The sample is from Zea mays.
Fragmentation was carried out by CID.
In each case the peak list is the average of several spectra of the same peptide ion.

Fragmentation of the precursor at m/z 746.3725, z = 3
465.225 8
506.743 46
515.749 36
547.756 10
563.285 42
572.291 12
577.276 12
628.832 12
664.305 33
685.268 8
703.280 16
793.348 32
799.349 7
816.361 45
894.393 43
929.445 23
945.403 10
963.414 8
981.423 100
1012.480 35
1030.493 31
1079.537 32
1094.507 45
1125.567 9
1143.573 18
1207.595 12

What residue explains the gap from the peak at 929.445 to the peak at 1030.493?
A difference of 101.048 is observed; it matches threonine (T), residue mass 101.048.

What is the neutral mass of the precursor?
2236.096 Da, found by subtracting 1.00728 from the m/z and multiplying the difference by 3.

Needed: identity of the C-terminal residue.
The residue is lysine (K).

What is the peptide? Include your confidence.
NDKEESIITIISTESTDDVK
Confidence in the match: confident
Close rivals: nothing close

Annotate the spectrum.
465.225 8 b8 2+
506.743 46 b9-H2O 2+
515.749 36 b9 2+
547.756 10 y10 2+
563.285 42 b10-H2O 2+
572.291 12 b10 2+
577.276 12 y5
628.832 12 b11 2+
664.305 33 y6
685.268 8 b6-H2O
703.280 16 b6
793.348 32 y7
799.349 7 ?
816.361 45 b7
894.393 43 y8
929.445 23 b8
945.403 10 ?
963.414 8 y9-H2O
981.423 100 y9
1012.480 35 b9-H2O
1030.493 31 b9
1079.537 32 ?
1094.507 45 y10
1125.567 9 b10-H2O
1143.573 18 b10
1207.595 12 y11